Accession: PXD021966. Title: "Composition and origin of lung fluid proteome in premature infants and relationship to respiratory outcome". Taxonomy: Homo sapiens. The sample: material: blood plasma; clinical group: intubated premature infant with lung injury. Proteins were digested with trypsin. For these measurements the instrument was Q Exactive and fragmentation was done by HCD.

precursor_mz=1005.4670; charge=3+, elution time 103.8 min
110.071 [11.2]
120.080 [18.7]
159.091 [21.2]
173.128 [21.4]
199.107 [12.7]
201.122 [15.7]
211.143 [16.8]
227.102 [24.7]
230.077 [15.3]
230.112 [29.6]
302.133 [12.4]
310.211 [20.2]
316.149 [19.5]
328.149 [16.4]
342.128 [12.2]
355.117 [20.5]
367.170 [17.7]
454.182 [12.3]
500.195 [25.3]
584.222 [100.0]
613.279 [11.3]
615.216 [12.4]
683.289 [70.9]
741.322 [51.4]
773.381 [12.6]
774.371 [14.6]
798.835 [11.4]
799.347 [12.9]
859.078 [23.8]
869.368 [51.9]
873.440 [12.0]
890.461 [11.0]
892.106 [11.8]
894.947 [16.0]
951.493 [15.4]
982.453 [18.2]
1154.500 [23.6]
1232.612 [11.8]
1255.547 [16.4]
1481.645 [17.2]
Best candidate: SLDFNTLVDNISVDPETGDLWVGC(+57.02)HPN
Confidence: 0.99
Formula: C131H196N34O46S; Matched intensity: 84%; Cleavages seen: 14 of 26; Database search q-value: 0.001; Protein match: Serum paraoxonase/arylesterase 1 (PON1, P27169); Position in protein: 261-287; Organism: Homo sapiens; Specificity: one end was not made by the enzyme
Peak annotations: 230.112 -> y2; 367.170 -> y3; 584.222 -> y5; 683.289 -> y6; 869.368 -> y7; 982.453 -> y8; 1154.500 -> y10; 1255.547 -> y11; 1481.645 -> y13; 741.322 -> y13^2; 798.835 -> y14^2; 201.122 -> b2; 316.149 -> b3; 890.461 -> b8; 1232.612 -> b11; 773.381 -> b7-18; 774.371 -> b7-17; 173.128 -> a2; 199.107 -> PE-28 internal; 227.102 -> PE internal; 230.077 -> DN internal; 302.133 -> SVD internal; 328.149 -> PET internal; 342.128 -> DPE internal; 355.117 -> GC(+57.02)H internal; 454.182 -> VGC(+57.02)H internal; 500.195 -> PETGD internal; 613.279 -> PETGDL internal; 110.071 -> immonium H; 120.080 -> immonium F; 159.091 -> immonium W